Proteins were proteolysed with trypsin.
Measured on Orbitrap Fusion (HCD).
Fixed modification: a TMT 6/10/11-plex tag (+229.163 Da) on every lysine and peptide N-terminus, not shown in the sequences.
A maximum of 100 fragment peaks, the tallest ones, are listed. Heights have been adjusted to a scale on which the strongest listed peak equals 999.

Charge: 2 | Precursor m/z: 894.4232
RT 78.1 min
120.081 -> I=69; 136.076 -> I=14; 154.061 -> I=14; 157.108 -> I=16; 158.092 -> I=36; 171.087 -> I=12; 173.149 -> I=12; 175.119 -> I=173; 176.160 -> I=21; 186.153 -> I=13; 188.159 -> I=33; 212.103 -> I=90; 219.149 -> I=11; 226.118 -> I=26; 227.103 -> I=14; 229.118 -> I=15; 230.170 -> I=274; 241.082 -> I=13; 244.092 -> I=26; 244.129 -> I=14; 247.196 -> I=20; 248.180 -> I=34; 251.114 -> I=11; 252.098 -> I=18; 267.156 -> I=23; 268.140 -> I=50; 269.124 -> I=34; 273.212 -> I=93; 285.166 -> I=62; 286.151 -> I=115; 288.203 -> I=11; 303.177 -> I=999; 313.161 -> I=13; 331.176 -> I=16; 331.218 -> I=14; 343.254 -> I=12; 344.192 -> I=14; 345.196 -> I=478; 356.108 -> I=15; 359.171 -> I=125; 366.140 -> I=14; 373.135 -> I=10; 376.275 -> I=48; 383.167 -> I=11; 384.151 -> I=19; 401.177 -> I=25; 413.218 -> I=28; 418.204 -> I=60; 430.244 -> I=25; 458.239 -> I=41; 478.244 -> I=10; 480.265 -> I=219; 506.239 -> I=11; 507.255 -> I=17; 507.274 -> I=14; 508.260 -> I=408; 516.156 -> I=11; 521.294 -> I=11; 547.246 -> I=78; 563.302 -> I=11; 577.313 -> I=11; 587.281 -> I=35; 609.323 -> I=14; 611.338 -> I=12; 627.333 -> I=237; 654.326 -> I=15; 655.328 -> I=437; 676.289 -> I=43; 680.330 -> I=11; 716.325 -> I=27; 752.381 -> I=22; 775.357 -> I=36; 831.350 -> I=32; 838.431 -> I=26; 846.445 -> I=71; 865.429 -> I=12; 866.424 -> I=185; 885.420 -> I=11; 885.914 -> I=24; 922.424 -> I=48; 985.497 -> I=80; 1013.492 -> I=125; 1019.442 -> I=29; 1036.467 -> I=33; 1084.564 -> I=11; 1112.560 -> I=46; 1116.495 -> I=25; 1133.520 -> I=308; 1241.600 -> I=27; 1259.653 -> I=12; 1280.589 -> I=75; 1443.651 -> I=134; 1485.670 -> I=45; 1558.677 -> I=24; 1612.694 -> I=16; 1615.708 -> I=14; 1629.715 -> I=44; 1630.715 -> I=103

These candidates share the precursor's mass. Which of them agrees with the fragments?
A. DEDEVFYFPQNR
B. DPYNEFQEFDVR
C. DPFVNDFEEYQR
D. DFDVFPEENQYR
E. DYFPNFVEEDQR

Chosen: E (DYFPNFVEEDQR).

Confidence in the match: 99%
Annotation:
imm(F)	120.08
imm(Y)	136.08
y1-H2O	157.11
y1-NH3	158.09
y1	175.12
int PN	212.10
int VE	229.12
whole tag	230.17
int DQ	244.09
y2-H2O	285.17
y2-NH3	286.15
y2	303.18
b1	345.20
int FPN	359.17
int EDQ	373.14
y3-NH3	401.18
y3	418.20
int PNFV	458.24
a2	480.27
int FPNF	506.24
b2	508.26
y4	547.25
int PNFVE	587.28
a3	627.33
b3	655.33
y5	676.29
int PNFVEE	716.33
b4	752.38
y6	775.36
a5	838.43
b5	866.42
prec-H2O^2	885.42
prec-NH3^2	885.91
y7	922.42
a6	985.50
b6	1013.49
y8-NH3	1019.44
y8	1036.47
a7	1084.56
b7	1112.56
y9-NH3	1116.50
y9	1133.52
b8	1241.60
y10	1280.59
y11	1443.65
b10	1485.67